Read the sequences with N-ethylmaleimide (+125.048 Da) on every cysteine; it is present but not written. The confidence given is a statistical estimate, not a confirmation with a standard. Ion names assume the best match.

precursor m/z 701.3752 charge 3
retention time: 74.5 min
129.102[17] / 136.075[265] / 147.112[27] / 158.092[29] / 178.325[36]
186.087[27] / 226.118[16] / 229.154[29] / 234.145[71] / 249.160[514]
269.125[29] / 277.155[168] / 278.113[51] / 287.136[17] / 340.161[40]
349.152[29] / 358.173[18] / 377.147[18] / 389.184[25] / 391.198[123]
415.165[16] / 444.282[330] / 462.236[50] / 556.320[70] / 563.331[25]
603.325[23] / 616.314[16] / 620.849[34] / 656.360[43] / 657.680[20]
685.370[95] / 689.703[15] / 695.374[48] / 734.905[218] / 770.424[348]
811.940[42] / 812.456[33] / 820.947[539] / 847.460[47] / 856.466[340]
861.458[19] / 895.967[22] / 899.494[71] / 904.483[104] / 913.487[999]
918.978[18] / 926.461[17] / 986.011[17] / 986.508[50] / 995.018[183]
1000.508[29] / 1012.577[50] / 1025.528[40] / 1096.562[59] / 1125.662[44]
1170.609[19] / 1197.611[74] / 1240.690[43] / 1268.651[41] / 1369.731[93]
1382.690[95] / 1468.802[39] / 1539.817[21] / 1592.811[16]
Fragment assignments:
129.10  y1-H2O
136.08  imm(Y)
147.11  y1
158.09  internal NA-CO
186.09  internal NA
234.15  y2
249.16  a2
269.13  internal NAT-H2O
277.16  b2
278.11  internal YN
287.14  internal NAT
349.15  internal YNA
358.17  internal NATA
391.20  b3
444.28  y4
462.24  b4
563.33  y10²⁺
616.31  b6-H2O
620.85  y11²⁺
656.36  y6
685.37  y12²⁺
695.37  precursor-H2O³⁺
734.91  y13²⁺
770.42  y14²⁺
811.94  y15-H2O²⁺
812.46  y7
820.95  y15²⁺
847.46  y16-H2O²⁺
856.47  y16²⁺
899.49  y8
904.48  y17-H2O²⁺
913.49  y17²⁺
986.01  y18-H2O²⁺
986.51  y18-NH3²⁺
995.02  y18²⁺
1012.58  y9
1125.66  y10
1240.69  y11
1369.73  y12
1468.80  y13
Match: LYNATAVEDLISRPDPLSK
P(correct): 0.99
Elemental formula: C93H152N24O31
Precursor error: -0.8 ppm
Intensity explained: 87%
Cleavages seen: 16 of 18
Neutral mass: 2101.104 Da

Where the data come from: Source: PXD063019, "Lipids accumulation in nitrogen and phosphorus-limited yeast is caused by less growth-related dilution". Species in the dataset: Yarrowia lipolytica and Rhodotorula toruloides. Recorded for this sample: strain: IFO0880; material: cells; method: label-free data-dependent acquisition, Orbitrap Fusion Lumos. Enzymatic digestion was performed using trypsin. MS/MS fragmentation: HCD.